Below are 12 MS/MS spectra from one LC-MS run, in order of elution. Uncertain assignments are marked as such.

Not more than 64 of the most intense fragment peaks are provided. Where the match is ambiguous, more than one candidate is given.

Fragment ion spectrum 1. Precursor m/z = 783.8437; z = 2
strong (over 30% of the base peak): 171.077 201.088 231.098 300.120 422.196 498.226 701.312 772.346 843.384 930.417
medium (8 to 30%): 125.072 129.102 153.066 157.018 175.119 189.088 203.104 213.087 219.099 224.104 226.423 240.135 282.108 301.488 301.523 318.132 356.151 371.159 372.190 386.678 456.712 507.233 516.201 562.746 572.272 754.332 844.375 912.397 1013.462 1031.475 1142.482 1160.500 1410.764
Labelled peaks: 201.088 y2-H2O | 843.384 b8 | 701.312 b6 | 231.098 internal TE | 300.120 internal STE-H2O | 772.346 b7 | 171.077 internal ST-H2O | 930.417 b9 | 422.196 b8²⁺ | 386.678 b7²⁺ | 912.397 b9-H2O | 219.099 y2 | 189.088 internal ST | 203.104 internal TE-CO | 1013.462 b10-H2O | 213.087 internal TE-H2O | 318.132 internal STE | 507.233 b10-H2O²⁺ | 1031.475 b10 | 1142.482 b11-H2O | 372.190 b3 | 1160.500 b11 | 754.332 b7-H2O | 572.272 b5 | 240.135 b2-NH3 | 456.712 b9-H2O²⁺
Top candidate: (+57.02)-KADEAEAASTESTEA
Certainty: toss-up, 55%
Also possible: K(+57.02)ADEAEAASTESTEA - long shot, 10%; KAD(+57.02)EAEAASTESTEA - long shot, 5%

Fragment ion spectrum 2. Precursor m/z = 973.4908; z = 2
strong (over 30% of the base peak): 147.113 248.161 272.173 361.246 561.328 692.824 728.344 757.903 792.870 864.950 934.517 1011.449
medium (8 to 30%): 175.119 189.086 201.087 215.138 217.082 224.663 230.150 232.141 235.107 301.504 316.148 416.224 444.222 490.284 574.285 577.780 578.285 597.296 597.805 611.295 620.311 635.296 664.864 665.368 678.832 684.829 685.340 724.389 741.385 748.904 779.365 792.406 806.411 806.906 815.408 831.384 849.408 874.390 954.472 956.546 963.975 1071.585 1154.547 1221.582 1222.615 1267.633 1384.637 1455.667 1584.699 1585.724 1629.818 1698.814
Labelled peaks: 757.903 y13²⁺ | 792.870 b14²⁺ | 248.161 y2 | 864.950 y15²⁺ | 1011.449 b9 | 361.246 y3 | 934.517 y8 | 147.113 y1 | 692.824 b12²⁺ | 728.344 b13²⁺ | 561.328 y5 | 217.082 b2 | 1384.637 b12 | 1584.699 b14 | 874.390 b8 | 611.295 b11²⁺ | 849.408 b15²⁺ | 724.389 y6 | 490.284 y4 | 815.408 y14²⁺ | 1455.667 b13 | 1221.582 b11 | 963.975 precursor-H2O²⁺ | 748.904 y13-H2O²⁺ | 230.150 y2-H2O | 1071.585 y9 | 201.087 internal AE | 1629.818 y14 | 215.138 internal LT | 665.368 y11²⁺+i | 806.906 y14-NH3²⁺ | 444.222 internal GETR | 806.411 y14-H2O²⁺ | 574.285 internal PLYAE | 189.086 a2 | 235.107 internal YA | 664.864 y11²⁺ | 316.148 b3
Top candidate: TDVN(+0.98)GETRHPLYAELTK with an M+1 precursor
Certainty: very likely, 90%
Elemental formula: C84H133N23O30
Bonds covered: 12 of 16
Stretches of unproven order: T1-D2, G5-E6, T7-R8, P10-L11

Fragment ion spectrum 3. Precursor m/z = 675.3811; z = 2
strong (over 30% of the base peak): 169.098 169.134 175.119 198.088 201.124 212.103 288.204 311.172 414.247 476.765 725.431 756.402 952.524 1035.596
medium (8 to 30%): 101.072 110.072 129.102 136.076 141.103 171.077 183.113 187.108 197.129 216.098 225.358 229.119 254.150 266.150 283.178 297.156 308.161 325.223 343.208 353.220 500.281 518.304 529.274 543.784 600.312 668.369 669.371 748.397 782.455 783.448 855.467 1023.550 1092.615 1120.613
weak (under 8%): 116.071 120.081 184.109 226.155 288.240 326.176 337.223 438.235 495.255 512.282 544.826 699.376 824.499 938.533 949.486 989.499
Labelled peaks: no assignments
Top candidate: no peptide assigned

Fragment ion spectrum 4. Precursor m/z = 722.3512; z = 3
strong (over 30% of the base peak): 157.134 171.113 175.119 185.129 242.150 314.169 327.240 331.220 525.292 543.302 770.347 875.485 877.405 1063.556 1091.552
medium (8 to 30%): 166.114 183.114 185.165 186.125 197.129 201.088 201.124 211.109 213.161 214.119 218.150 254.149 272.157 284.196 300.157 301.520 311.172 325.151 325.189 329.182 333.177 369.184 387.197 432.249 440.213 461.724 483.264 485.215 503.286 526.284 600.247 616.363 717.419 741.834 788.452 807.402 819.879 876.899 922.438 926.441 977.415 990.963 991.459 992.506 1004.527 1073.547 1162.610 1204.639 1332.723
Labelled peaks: no assignments
Top candidate: unassigned

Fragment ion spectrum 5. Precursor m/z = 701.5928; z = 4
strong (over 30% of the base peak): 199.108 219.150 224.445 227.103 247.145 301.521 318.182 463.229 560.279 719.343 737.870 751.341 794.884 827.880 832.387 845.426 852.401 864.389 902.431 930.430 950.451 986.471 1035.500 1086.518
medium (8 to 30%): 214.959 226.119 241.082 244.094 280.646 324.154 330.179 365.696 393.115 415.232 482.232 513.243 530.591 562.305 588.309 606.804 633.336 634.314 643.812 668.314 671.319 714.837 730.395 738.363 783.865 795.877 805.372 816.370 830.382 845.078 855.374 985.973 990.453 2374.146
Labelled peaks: 794.884 y14²⁺ | 852.401 y15²⁺ | 950.451 y17²⁺ | 902.431 b9 | 560.279 internal PPEVH | 986.471 y18²⁺+i | 1035.500 y19²⁺ | 463.229 internal PEVH | 737.870 y12²⁺ | 668.314 y5 | 588.309 y9²⁺ | 805.372 y6 | 633.336 internal PEVHVA | 985.973 y18²⁺ | 324.154 internal PPE | 482.232 y4
Top candidate: DGPPEVHVAPVDGGPSDRLTHWGSYR with an M+2 precursor
Certainty: very likely, 90%
Elemental formula: C123H181N37O39
Bonds covered: 10 of 25
Stretches of unproven order: D1-H7, P10-V11, P15-D17, R18-T20, G23-R26

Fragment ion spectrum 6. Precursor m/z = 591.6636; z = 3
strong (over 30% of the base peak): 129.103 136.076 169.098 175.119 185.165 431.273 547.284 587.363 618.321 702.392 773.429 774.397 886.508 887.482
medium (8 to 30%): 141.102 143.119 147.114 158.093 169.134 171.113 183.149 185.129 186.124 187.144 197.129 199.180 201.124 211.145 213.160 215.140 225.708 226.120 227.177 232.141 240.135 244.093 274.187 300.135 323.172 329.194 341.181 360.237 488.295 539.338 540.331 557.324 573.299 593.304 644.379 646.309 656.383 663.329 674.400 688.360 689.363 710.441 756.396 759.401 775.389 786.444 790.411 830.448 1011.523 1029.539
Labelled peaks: 175.119 y1 | 773.429 y8 | 587.363 y6 | 702.392 y7 | 431.273 y4 | 886.508 y9 | 244.093 internal ADG | 300.135 b2-NH3 | 158.093 y1-NH3 | 360.237 y3 | 756.396 y8-NH3
Top candidate: MK(+57.02)TIDQLLADGVAGKR
Certainty: long shot, 30%
Also possible: (+57.02)-MKTIDQLLADGVAGKR - long shot, 30%; M(+57.02)KTIDQLLADGVAGKR - long shot, 5%

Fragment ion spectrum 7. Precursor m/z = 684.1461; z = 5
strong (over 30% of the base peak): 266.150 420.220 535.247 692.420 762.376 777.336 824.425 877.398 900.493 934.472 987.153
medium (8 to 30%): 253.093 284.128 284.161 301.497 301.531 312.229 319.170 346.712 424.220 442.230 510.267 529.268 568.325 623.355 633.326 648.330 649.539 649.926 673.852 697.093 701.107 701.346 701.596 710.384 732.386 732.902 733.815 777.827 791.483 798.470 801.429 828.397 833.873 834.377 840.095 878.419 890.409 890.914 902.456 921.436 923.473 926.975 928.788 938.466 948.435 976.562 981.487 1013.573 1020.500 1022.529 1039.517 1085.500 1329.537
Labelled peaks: 535.247 y5 | 420.220 y4 | 934.472 y26³⁺ | 777.336 y14²⁺ | 762.376 y7 | 987.153 y28³⁺ | 266.150 internal PSV-H2O | 877.398 y8 | 948.435 y9 | 1085.500 y10 | 733.815 y13²⁺ | 648.330 y6 | 284.161 internal PSV | 834.377 y15²⁺+i | 878.419 y24³⁺ | 442.230 internal PSVGT | 890.914 y16²⁺+i | 833.873 y15²⁺ | 319.170 y3 | 312.229 internal VVL | 840.095 y23³⁺ | 890.409 y16²⁺
Top candidate: TAPSVGTPADLGRVDVVLLSHDEHADNLDTSGR with an M+2 precursor
Certainty: near certain, 99%
Elemental formula: C143H232N44O53
Bonds covered: 16 of 32
Stretches of unproven order: T1-V5, G6-T7, P8-A9, L11-V17, H21-E23, S31-R33

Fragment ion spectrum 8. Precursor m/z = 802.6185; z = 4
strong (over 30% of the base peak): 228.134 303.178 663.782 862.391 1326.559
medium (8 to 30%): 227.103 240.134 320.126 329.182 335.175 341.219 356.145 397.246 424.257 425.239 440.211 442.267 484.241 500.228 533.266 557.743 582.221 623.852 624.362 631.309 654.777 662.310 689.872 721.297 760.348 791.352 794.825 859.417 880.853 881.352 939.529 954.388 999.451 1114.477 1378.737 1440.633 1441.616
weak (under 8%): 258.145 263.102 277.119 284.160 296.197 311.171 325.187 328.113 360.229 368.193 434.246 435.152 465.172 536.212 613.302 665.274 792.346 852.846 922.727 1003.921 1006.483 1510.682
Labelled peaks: 228.134 b2 | 663.782 y11²⁺ | 1326.559 y11 | 862.391 y7 | 303.178 y2 | 791.352 y6 | 341.219 b3 | 999.451 y8 | 356.145 internal PEE | 484.241 internal PEEK | 227.103 internal PE | 442.267 b4 | 533.266 y4 | 881.352 y15²⁺+i | 557.743 y9²⁺ | 662.310 y5 | 500.228 y8²⁺ | 760.348 internal PEEKFE | 240.134 internal EK-H2O | 654.777 y11-H2O²⁺ | 880.853 y15²⁺ | 320.126 internal FGD | 954.388 y16²⁺ | 329.182 internal NLT | 1114.477 y9 | 424.257 b4-H2O | 631.309 internal PEEKF | 794.825 y13²⁺ | 425.239 b4-NH3 | 721.297 y12²⁺ | 263.102 internal DF | 311.171 internal NLT-H2O | 277.119 internal FE | 536.212 internal PDDHA | 1003.921 y17²⁺ | 328.113 internal DPD | 258.145 internal EK | 465.172 internal PDDH | 922.727 y23³⁺ | 435.152 internal GDFD
Top candidate: INLTPEEKFEVFGDFDPDDHAEETEQR
Certainty: near certain, 99%
Elemental formula: C140H203N35O52
Bonds covered: 16 of 26
Stretches of unproven order: I1-N2, P5-E10, G13-D14, P17-D18, T24-E25, Q26-R27

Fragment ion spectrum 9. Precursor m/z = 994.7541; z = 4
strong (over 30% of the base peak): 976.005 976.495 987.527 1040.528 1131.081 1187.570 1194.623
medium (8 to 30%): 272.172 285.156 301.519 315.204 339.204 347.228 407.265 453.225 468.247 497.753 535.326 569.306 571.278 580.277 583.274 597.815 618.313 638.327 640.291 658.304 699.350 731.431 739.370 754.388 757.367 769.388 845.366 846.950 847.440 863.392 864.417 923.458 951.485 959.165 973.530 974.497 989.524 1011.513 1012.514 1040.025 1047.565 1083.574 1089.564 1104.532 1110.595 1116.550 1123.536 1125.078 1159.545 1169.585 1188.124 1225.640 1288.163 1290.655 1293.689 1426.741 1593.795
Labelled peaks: 1131.081 y19²⁺ | 1110.595 y9 | 739.370 b8 | 1159.545 b12 | 1012.514 b11 | 923.458 b10-H2O | 638.327 b7 | 583.274 internal PQLED | 468.247 internal ELPQ | 339.204 internal LPQ | 580.277 b12²⁺ | 497.753 b11-H2O²⁺ | 754.388 y19³⁺ | 973.530 y8 | 571.278 b12-H2O²⁺ | 347.228 y3
Top candidate: AGTHSIATTTAM(+15.99)LEAELPQLEDQQQALHQQLEQVTK with an M+1 precursor
Certainty: toss-up, 60%

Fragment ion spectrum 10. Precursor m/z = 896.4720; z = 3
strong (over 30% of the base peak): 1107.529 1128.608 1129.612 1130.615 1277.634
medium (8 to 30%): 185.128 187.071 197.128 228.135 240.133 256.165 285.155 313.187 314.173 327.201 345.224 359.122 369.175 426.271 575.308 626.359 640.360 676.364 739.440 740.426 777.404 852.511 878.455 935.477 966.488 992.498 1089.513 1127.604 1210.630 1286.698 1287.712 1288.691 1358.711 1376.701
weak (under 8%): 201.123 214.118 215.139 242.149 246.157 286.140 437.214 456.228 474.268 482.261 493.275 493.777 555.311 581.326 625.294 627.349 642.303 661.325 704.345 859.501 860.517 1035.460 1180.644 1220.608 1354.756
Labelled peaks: 1107.529 y11 | 1277.634 y13 | 992.498 y10 | 935.477 y9 | 626.359 b7 | 739.440 b8 | 878.455 y8 | 777.404 y7 | 256.165 b3 | 313.187 internal AAAV | 676.364 y6 | 1376.701 y14 | 426.271 b5 | 852.511 b9 | 1358.711 y14-H2O | 327.201 b4 | 1089.513 y11-H2O | 575.308 y5 | 359.122 internal GEGD | 1210.630 b13 | 345.224 y3 | 185.128 b2 | 314.173 internal AEL | 187.071 internal GE | 214.118 internal AAA | 474.268 y4 | 242.149 internal AAV | 1220.608 y12 | 286.140 internal GLN(+0.98) | 246.157 y2
Top candidate: IAAAVAELIGEGDVVGLN(+0.98)GGTTTTEVAR with an M+2 precursor
Certainty: very likely, 90%
Elemental formula: C114H193N31O43
Bonds covered: 21 of 27
Stretches of unproven order: I1-A2, A6-E7, G10-D13, A27-R28

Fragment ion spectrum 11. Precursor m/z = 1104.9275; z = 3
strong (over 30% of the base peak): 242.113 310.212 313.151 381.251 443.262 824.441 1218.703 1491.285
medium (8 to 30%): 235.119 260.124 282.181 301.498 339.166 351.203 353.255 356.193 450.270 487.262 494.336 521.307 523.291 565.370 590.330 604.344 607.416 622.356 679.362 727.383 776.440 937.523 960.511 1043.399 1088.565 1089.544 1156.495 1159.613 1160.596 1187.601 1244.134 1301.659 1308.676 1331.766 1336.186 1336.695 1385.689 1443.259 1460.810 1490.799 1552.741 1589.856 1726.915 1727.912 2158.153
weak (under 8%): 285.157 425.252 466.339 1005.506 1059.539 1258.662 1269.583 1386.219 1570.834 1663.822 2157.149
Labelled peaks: 824.441 y7 | 443.262 y4 | 242.113 b3-H2O | 1218.703 y11 | 381.251 internal APLV | 310.212 internal PLV | 313.151 b4-H2O | 590.330 y5 | 260.124 b3 | 1336.695 y24²⁺+i | 494.336 internal PLVAI | 937.523 y8 | 282.181 internal APL | 235.119 internal PH | 1187.601 b23²⁺ | 1244.134 y22²⁺ | 1331.766 y12 | 1589.856 y14 | 1727.912 y15+i | 1490.799 y27²⁺ | 1460.810 y13 | 607.416 internal PLVAIL | 1336.186 y24²⁺ | 1726.915 y15 | 622.356 b7-H2O | 727.383 y6 | 523.291 b6-H2O | 425.252 y4-H2O
Top candidate: TASAPLVAILAADNEFHEELPALLPHFPQAK with an M+2 precursor
Certainty: very likely, 90%
Elemental formula: C153H236N38O44
Bonds covered: 14 of 30
Stretches of unproven order: T1-S3, P5-V7, A8-I9, L10-F16, P21-L23, P28-K31

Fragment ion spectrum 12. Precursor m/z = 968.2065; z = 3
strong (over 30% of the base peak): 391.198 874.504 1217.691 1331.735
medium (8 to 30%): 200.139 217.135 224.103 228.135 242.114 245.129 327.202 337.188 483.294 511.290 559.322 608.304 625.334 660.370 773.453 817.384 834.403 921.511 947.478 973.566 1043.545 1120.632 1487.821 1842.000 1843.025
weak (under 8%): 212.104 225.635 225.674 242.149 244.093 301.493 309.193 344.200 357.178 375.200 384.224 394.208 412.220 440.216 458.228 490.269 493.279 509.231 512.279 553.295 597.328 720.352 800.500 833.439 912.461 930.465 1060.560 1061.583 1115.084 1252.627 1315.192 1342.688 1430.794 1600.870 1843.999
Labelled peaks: 1217.691 y11 | 874.504 y8 | 391.198 b3 | 1331.735 y12 | 973.566 y9 | 660.370 y6 | 1487.821 y14 | 200.139 a2 | 228.135 b2 | 242.114 internal PGS | 511.290 internal PGSIGV | 773.453 y7 | 947.478 b9 | 1120.632 y10 | 224.103 internal PGS-H2O | 1842.000 y18 | 921.511 y18²⁺ | 559.322 y5 | 834.403 b8 | 245.129 internal PF | 1043.545 b10-NH3 | 817.384 b8-NH3 | 217.135 internal PF-CO | 357.178 internal DGAL | 412.220 internal PGSIG | 375.200 y3 | 930.465 b9-NH3 | 490.269 b4 | 1060.560 b10 | 242.149 internal GAL | 384.224 internal IGVN | 212.104 internal NP | 1430.794 y13 | 344.200 internal PFV | 244.093 internal DGA
Top candidate: NLYVTDGALIPGSIGVNPFVTITALAER with an M+1 precursor
Certainty: very likely, 90%
Elemental formula: C132H213N33O40
Bonds covered: 17 of 27
Stretches of unproven order: N1-L2, T5-A8, P11-I14, A24-L25, A26-R28

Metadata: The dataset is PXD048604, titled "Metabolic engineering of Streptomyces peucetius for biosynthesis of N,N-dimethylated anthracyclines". The sample analysed here came from Streptomyces peucetius subsp. caesius. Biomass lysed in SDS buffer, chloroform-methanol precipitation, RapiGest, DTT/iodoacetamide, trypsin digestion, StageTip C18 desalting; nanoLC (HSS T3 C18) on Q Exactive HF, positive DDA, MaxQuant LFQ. Protease for the digest: trypsin. Setup: Q Exactive HF, HCD.